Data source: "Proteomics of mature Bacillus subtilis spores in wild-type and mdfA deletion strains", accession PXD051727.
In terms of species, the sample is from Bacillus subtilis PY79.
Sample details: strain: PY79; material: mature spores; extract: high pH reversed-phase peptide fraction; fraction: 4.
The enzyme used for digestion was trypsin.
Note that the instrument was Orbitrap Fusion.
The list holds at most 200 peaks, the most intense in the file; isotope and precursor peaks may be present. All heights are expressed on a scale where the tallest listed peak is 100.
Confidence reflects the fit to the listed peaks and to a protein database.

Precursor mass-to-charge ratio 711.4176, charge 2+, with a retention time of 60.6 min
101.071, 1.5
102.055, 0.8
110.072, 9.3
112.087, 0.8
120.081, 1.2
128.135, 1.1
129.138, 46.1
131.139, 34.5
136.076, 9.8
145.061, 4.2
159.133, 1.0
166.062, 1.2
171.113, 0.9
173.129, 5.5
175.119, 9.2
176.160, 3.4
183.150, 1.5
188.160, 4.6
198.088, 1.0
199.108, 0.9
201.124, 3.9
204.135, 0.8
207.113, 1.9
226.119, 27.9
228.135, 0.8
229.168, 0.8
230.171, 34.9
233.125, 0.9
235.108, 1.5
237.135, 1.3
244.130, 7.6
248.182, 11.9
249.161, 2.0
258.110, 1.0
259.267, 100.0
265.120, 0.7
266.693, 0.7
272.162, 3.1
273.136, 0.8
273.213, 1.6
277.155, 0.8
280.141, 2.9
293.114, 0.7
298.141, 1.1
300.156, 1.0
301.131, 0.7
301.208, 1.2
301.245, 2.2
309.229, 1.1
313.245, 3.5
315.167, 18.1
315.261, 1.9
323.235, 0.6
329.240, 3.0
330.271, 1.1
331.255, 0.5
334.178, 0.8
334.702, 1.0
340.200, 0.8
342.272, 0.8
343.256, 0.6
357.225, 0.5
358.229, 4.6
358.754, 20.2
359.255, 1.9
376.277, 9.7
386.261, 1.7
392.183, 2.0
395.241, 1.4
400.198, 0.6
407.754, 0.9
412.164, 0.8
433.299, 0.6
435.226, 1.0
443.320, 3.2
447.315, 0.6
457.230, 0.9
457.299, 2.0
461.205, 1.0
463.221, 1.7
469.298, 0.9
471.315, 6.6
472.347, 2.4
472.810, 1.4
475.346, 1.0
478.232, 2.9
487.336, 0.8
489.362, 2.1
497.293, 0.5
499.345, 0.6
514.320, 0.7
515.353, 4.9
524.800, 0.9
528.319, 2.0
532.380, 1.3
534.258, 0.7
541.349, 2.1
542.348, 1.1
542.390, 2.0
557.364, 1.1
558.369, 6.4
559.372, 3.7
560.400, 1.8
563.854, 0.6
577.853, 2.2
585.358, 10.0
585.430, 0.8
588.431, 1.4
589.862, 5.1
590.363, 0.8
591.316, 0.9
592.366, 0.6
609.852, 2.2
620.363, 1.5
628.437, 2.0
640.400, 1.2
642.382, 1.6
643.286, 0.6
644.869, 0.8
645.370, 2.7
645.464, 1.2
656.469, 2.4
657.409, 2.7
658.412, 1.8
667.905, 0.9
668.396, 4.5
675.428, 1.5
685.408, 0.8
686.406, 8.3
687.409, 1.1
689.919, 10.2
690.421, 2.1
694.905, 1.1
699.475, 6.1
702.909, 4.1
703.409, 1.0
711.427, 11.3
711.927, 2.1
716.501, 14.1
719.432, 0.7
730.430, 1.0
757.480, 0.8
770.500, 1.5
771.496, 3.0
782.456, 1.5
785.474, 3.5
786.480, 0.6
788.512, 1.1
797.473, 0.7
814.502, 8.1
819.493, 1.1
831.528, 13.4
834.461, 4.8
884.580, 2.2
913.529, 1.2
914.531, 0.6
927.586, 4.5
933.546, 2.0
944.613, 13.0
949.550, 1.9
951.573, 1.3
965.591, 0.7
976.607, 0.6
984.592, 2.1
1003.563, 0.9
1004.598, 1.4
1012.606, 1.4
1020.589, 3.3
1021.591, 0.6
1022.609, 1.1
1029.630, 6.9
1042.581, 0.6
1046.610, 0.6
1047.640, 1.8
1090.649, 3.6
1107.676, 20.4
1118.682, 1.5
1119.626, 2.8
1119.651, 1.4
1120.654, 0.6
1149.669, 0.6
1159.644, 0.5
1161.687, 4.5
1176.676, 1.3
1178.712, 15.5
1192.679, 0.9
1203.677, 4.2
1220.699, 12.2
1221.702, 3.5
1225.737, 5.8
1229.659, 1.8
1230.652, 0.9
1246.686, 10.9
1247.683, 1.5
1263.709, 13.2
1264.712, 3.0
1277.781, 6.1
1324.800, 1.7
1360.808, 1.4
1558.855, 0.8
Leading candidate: TVNYIGELK[TMT6plex]R 99%
Formula: C61[13C]4H109N16[15N]O18
Precursor error: -2.4 ppm
Matched intensity: 33%
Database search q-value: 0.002
Taxon: Bacillus subtilis
Residues the ladder does not order: T1-V2, G6-E7
Marked peaks: reporter ion 129.138 | whole tag 230.171 | reporter ion 131.139 | y7+ 1107.676 | b3+ 315.167 | y5+ 831.528 | y6+ 944.613 | prec++ 711.427 | immonium Y 136.076 | y1+ 175.119 | y5-NH3+ 814.502 | a2+ 173.129 | y2-NH3+ 515.353 | y6-NH3+ 927.586 | prec-NH3++ 702.909 | b2+ 201.124 | y7-NH3+ 1090.649 | b4+ 478.232 | prec++ M+1 711.927 | y3-NH3+ 628.437 | internal YIGE 463.221 | y6++ 472.810 | y2+ 532.380 | y3+ 645.464 | b3-NH3+ 298.141 | reporter ion 128.135 | prec-NH3++ M+1 703.409 | internal IGE 300.156 | b4-NH3+ 461.205 | y5-NH3++ 407.754 | b5+ 591.316 | y4-NH3+ 757.480 | immonium E 102.055 | immonium R-NH3 112.087 | internal YIG 334.178